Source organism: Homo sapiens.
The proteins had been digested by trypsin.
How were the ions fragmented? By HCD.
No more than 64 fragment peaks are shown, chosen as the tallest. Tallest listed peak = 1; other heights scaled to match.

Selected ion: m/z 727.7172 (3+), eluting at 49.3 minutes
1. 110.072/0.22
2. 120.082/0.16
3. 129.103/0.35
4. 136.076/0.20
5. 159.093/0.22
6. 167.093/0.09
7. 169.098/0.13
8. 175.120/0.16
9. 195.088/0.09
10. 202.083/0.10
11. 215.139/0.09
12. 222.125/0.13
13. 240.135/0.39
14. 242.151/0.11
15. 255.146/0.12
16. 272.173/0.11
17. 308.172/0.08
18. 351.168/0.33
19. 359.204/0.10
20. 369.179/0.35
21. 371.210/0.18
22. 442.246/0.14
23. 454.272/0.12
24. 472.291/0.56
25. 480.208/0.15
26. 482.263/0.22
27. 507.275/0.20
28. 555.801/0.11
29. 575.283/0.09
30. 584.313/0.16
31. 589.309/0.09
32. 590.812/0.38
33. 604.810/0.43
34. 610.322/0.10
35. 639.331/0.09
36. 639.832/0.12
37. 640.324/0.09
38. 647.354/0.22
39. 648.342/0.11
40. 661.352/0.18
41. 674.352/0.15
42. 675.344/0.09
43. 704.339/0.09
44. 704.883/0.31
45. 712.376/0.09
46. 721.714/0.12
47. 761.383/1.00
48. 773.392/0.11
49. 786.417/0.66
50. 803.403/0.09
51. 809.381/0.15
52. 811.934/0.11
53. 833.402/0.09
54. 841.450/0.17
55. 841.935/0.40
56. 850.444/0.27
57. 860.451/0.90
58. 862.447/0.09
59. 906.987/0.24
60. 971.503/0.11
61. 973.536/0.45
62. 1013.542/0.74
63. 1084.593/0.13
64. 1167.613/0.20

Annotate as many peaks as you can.
175.120 [y1]; 272.173 [y2]; 359.204 [y3]; 472.291 [y4]; 674.352 [y6]; 761.383 [y7]; 860.451 [y8]; 973.536 [y9]; 555.801 [y10++]; 1167.613 [y11]; 584.313 [y11++]; 648.342 [y12++]; 704.883 [y13++]; 786.417 [y14++]; 850.444 [y15++]; 906.987 [y16++]; 971.503 [y17++]; 240.135 [b2]; 369.179 [b3]; 482.263 [b4]; 610.322 [b5]; 773.392 [b6]; 604.810 [b10++]; 661.352 [b11++]; 255.146 [y2-NH3]; 639.331 [y12-H2O++]; 639.832 [y12-NH3++]; 841.935 [y15-NH3++]; 222.125 [b2-H2O]; 351.168 [b3-H2O]; 721.714 [prec-H2O+++]; 167.093 [int(GH-CO)]; 195.088 [int(GH)]; 242.151 [int(LQ)]; 308.172 [int(GHL)]; 110.072 [immonium H]; 136.076 [immonium Y]

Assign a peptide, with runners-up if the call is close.
1. [Gln->pyro-Glu]-QKELQYLQGHLVSSDLSPR | 99%
Probably mixed in: LAWAPLVDAQGSAR (2+, m/z 727.89): 371.210 [b3]; 442.246 [b4]; 589.309 [y6]; 704.339 [y7]; 803.403 [y8]; 1013.542 [y10]